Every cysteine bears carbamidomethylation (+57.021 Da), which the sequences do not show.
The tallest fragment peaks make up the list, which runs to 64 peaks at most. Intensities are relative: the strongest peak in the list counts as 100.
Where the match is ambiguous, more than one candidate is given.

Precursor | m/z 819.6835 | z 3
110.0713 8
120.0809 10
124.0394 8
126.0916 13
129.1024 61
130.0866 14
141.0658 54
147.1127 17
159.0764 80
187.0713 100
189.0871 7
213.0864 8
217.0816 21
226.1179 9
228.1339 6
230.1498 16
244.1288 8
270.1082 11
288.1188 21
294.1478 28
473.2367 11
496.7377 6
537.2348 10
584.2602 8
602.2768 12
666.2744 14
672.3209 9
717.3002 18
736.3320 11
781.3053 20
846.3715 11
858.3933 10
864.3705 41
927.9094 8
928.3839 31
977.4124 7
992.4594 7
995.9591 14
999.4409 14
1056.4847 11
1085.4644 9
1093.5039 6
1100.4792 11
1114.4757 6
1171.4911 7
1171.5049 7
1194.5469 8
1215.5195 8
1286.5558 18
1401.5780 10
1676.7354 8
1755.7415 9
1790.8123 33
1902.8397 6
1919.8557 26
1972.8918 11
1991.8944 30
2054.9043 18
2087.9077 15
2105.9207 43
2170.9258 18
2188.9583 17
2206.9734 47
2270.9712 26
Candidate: GETDAEVRPESDDKFDENEM[+15.9949]K
Estimated confidence: secure
Calculated monoisotopic mass: 2456.0285 Da | Matched intensity: 70% | Cleavages seen: 14 of 20 | Measured neutral mass: 2456.029 Da
Fragment assignments:
110.0713 8 (unknown)
120.0809 10 (imm. F)
124.0394 8 (unknown)
126.0916 13 (unknown)
129.1024 61 (y1-H2O)
130.0866 14 (y1-NH3)
141.0658 54 (unknown)
147.1127 17 (y1)
159.0764 80 (a2)
187.0713 100 (b2)
189.0871 7 (internal TD-CO)
213.0864 8 (unknown)
217.0816 21 (internal TD)
226.1179 9 (unknown)
228.1339 6 (unknown)
230.1498 16 (y2-CH4SO)
244.1288 8 (internal DK)
270.1082 11 (b3-H2O)
288.1188 21 (b3)
294.1478 28 (y2)
473.2367 11 (y4-CH4SO)
496.7377 6 (unknown)
537.2348 10 (y4)
584.2602 8 (unknown)
602.2768 12 (y5-CH4SO)
666.2744 14 (y5)
672.3209 9 (unknown)
717.3002 18 (y6-CH4SO)
736.3320 11 (unknown)
781.3053 20 (y6)
846.3715 11 (unknown)
858.3933 10 (b8)
864.3705 41 (y7-CH4SO)
927.9094 8 (y15++)
928.3839 31 (y7)
977.4124 7 (unknown)
992.4594 7 (unknown)
995.9591 14 (unknown)
999.4409 14 (unknown)
1056.4847 11 (unknown)
1085.4644 9 (y18++)
1093.5039 6 (unknown)
1100.4792 11 (unknown)
1114.4757 6 (unknown)
1171.4911 7 (y9)
1171.5049 7 (unknown)
1194.5469 8 (unknown)
1215.5195 8 (unknown)
1286.5558 18 (b12)
1401.5780 10 (b13)
1676.7354 8 (b15)
1755.7415 9 (y14)
1790.8123 33 (y15-CH4SO)
1902.8397 6 (unknown)
1919.8557 26 (y16-CH4SO)
1972.8918 11 (unknown)
1991.8944 30 (unknown)
2054.9043 18 (y17)
2087.9077 15 (unknown)
2105.9207 43 (y18-CH4SO)
2170.9258 18 (unknown)
2188.9583 17 (unknown)
2206.9734 47 (y19-CH4SO)
2270.9712 26 (y19)

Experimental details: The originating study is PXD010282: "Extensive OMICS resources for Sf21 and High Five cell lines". Species in the dataset: Spodoptera frugiperda and Trichoplusia ni. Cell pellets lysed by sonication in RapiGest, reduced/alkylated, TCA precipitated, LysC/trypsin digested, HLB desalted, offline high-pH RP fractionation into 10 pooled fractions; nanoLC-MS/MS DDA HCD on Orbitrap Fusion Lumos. Digest: trypsin. Charge deconvolution was applied to those fragments whose charge was readable.